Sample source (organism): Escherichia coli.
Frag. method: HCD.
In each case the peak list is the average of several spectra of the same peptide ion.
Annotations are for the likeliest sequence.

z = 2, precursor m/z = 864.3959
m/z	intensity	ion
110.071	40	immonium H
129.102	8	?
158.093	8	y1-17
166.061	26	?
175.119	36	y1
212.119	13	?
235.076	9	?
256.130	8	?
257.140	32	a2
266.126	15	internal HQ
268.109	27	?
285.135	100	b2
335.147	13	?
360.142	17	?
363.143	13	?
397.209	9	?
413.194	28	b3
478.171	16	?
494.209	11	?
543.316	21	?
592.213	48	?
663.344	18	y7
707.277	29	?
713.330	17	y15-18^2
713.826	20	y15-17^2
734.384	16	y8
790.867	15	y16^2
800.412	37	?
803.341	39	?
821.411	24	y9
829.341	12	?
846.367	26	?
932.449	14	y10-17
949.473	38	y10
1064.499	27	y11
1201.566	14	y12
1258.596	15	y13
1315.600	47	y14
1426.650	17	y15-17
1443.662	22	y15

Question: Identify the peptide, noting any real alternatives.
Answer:
1. FHQGGHDQSAGAGTTTR (confidence 99%)

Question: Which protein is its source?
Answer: Catalase-peroxidase (katG, P13029), residues 18 to 34.